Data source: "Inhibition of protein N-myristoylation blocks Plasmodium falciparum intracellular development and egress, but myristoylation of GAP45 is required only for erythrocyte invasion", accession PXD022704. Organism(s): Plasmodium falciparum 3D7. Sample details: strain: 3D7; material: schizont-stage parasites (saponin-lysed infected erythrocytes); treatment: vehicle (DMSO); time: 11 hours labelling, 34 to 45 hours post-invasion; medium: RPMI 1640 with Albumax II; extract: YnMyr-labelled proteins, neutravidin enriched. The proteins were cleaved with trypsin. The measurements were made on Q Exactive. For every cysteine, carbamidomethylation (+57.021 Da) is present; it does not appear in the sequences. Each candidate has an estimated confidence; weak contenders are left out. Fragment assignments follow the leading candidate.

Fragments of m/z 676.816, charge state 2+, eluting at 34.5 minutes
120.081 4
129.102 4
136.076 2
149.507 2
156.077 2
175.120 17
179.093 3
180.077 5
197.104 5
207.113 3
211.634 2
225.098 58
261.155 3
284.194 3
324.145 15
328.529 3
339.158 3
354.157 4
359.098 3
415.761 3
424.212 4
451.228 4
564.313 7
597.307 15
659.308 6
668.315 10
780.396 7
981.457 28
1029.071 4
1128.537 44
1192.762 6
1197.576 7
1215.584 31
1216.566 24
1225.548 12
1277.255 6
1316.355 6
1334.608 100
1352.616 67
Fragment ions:
mz,ion
175.120,y_1
451.228,y_3
564.313,y_4
780.396,y_6
981.457,y_8
1128.537,y_9
1215.584,y_10
225.098,b_2
1197.576,y_10-18
354.157,b_3-18
197.104,a_2
668.315,precursor-17^2
1352.616,precursor
120.081,immonium F
Possible identities:
* HSFSNSEIFER	almost certain
Modified residues: none
Molecular formula: C59H85N17O20
Monoisotopic mass: 1351.6157 Da
Protein: Merozoite surface protein P38 (PFS38, Q8I423)
Residues: 311-321
Observed mass: 1351.617 Da
Residues whose order the peaks leave open: S4-N5, S6-E7, F9-E10